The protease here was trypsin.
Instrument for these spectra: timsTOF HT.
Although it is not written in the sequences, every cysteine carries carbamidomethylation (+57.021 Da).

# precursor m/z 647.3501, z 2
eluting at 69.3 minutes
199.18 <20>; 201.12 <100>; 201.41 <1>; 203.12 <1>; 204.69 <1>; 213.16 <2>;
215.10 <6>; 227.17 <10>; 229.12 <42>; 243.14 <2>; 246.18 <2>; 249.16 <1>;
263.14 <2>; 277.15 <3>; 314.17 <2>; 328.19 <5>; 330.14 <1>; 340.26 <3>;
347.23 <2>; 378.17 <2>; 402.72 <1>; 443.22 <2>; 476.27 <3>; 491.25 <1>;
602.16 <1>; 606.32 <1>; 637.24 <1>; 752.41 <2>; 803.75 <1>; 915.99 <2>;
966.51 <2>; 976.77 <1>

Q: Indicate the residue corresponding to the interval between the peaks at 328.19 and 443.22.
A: The spacing of 115.03 matches aspartate (D), whose residue mass is 115.03.

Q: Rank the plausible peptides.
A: DLVDVYLETVK, 99%

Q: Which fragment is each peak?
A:
246.18 y2
347.23 y3
476.27 y4
752.41 y6
966.51 y8
229.12 b2
328.19 b3
443.22 b4
201.12 a2
213.16 int LV
215.10 int VD
249.16 int YL-CO
277.15 int YL
378.17 int DVY

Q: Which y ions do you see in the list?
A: y2, y3, y4, y6 and y8.